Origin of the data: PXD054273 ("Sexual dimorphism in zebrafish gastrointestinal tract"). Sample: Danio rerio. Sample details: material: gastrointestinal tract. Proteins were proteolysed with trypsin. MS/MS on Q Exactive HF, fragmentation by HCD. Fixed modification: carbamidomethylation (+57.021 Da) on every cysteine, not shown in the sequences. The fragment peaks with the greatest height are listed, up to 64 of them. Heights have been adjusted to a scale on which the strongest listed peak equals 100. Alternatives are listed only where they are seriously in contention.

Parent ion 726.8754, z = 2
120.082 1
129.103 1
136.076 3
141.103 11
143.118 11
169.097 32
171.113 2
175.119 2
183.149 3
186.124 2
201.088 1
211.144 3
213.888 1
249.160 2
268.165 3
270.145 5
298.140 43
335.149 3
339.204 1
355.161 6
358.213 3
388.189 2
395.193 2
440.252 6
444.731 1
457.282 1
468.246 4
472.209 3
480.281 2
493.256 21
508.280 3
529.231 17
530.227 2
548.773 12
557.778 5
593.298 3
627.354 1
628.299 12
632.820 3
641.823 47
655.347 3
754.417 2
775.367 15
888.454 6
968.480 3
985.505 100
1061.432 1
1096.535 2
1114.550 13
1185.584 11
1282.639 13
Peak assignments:
- imm F, 120.082
- internal PA-CO, 141.103
- a2, 143.118
- internal PA, 169.097
- b2, 171.113
- y1, 175.119
- internal IP-CO, 183.149
- internal AE, 201.088
- internal IP, 211.144
- b3, 268.165
- internal PAE, 298.140
- y2, 335.149
- b4, 339.204
- internal PLF, 358.213
- y6++, 388.189
- internal PAEP, 395.193
- a5, 440.252
- y7++, 444.731
- internal PLFV, 457.282
- b5, 468.246
- y3, 472.209
- y8++, 493.256
- internal PAEPL, 508.280
- y4, 529.231
- y9-H2O++, 548.773
- y9++, 557.778
- y10++, 593.298
- y5, 628.299
- y11-H2O++, 632.820
- y11++, 641.823
- internal PAEPLF, 655.347
- y6, 775.367
- y7, 888.454
- y8-NH3, 968.480
- y8, 985.505
- y9-H2O, 1096.535
- y9, 1114.550
- y10, 1185.584
- y11, 1282.639
Suggested sequence: GIPAEPLFVGHCR (confidence 99%)
Mods: only the fixed ones | Calculated mass: 1451.7344 Da | Share of listed intensity explained: 94% | Backbone bonds with an ion: 11 of 12 | Protein: Beta-hexosaminidase (hexb, A0A8M2BJ34) | Location: 524-536 | Species: Danio rerio | Measured neutral mass: 1451.736 Da | Residues whose order the peaks leave open: G1-I2